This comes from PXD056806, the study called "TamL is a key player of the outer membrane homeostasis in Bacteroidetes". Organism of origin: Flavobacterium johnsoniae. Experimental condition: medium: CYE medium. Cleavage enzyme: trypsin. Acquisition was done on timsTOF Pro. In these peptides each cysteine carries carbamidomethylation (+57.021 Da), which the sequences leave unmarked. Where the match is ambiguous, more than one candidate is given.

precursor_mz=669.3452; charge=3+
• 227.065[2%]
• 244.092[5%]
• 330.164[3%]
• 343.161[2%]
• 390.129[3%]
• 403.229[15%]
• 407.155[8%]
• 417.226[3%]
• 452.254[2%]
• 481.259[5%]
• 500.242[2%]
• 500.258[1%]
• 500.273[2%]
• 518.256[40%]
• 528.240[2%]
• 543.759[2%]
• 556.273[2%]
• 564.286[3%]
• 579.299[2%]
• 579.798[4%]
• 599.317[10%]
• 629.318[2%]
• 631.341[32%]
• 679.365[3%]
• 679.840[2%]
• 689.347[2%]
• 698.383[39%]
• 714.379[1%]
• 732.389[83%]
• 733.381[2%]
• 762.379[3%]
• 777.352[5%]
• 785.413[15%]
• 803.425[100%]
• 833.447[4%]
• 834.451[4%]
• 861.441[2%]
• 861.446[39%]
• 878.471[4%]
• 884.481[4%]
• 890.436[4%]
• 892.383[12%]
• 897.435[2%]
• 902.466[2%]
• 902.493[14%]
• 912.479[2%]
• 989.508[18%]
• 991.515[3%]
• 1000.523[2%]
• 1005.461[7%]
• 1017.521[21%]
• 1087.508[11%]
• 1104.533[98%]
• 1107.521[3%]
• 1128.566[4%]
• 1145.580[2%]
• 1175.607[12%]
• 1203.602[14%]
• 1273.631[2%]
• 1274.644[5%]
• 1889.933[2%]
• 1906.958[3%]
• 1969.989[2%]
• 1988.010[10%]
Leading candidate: VLDRDVYQDVATIDVER
Probability correct: 0.99
Next best: none
PTMs: none
Molecular formula: C86H140N24O31
Calculated mass: 2005.0116 Da
Mass error: +1.1 ppm
Matched intensity: 86%
Cleavages seen: 12 of 16
Cleavage: one end was not made by the enzyme
Residues the ladder does not order: D3-D5, V15-R17
Annotation: internal QD = 244.092, internal TID = 330.164, internal QDV = 343.161, y3 = 403.229, internal YQD = 407.155, y4-H2O = 500.242, y9-H2O++ = 500.258, y4 = 518.256, b9-H2O++ = 543.759, y10-H2O++ = 564.286, b5 = 599.317, y5 = 631.341, b6 = 698.383, y6-H2O = 714.379, y6 = 732.389, y7-H2O = 785.413, y7 = 803.425, a7 = 833.447, a7 iso1 = 834.451, b7 = 861.446, y8-H2O = 884.481, y15++ = 897.435, y8 = 902.493, b8 = 989.508, y9 = 1017.521, b9-NH3 = 1087.508, b9 = 1104.533, y10 = 1145.580, a10 = 1175.607, b10 = 1203.602, b11 = 1274.644, y16-NH3 = 1889.933, y16 = 1906.958